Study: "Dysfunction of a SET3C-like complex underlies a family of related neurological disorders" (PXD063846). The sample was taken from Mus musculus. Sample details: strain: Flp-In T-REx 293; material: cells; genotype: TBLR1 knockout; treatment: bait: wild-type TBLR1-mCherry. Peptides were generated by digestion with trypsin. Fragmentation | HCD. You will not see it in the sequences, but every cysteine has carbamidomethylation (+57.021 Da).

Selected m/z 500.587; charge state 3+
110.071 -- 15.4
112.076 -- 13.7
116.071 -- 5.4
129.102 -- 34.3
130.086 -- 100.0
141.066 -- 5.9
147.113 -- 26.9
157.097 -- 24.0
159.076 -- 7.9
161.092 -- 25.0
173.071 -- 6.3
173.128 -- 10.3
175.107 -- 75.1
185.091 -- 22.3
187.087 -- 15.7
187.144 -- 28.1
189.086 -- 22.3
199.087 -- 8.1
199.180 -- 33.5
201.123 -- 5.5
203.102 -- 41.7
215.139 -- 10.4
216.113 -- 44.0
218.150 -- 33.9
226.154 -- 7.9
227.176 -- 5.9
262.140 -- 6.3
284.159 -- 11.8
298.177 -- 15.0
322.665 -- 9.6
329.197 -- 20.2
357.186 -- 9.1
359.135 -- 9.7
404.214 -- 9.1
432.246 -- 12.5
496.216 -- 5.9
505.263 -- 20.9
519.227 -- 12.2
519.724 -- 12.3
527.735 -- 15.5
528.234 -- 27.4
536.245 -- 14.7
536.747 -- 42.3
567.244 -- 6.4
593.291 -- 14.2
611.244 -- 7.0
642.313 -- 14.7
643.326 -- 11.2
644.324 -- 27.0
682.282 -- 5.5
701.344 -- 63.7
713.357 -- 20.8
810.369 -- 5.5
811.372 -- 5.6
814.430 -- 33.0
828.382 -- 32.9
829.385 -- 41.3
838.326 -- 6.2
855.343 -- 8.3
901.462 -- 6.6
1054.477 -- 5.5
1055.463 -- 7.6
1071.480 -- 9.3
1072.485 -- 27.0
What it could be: none found
Precursor neutral mass: 1498.739 Da